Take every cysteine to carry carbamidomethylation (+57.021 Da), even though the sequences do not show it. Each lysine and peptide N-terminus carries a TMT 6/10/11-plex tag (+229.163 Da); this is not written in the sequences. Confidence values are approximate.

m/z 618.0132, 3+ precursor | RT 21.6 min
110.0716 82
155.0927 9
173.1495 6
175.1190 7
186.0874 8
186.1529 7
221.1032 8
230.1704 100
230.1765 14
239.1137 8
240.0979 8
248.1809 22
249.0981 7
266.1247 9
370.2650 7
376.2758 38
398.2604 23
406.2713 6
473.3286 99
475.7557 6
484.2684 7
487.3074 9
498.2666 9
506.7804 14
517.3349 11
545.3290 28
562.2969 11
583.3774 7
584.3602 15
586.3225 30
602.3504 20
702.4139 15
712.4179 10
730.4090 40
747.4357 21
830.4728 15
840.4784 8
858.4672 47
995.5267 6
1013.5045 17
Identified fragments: y1 +K 376.28, y2 +P 473.33, b2 +PA 398.26, b3 +F 545.33, b4 +G 602.35, b5 +Q 730.41, b6 +Q 858.47, b7 +H 995.53, b7++ 498.27, b8++ +Q 562.30, y3-H2O 583.38, y3-NH3 584.36, y4-NH3 712.42, y5-NH3 840.48, a2 370.27, a3 517.33, a5 702.41, a6 830.47, int GQ 186.09, int QH 266.12, immonium H 110.07, intact tag 230.17
Assignment: PAFGQQHQQQPK
Posterior probability: 99%
Could also be: none in contention
Chemical formula: C77[13C]8H132N22[15N]2O22; Theoretical neutral mass: 1851.0157 Da; Share of listed intensity explained: 75%; Bond coverage: 9 of 11; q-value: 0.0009; Protein: YLP motif-containing protein 1 (YLPM1, P49750); Species: Homo sapiens; Measured neutral mass: 1851.018 Da; Residues whose order the peaks leave open: P1-A2

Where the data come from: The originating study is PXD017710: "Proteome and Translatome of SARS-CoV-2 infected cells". Species sampled: Homo sapiens. Experimental condition: run type: fraction series; material: cells; fraction: 6. The proteins had been digested by trypsin. The spectra come from Q Exactive HF, and fragmentation was by HCD.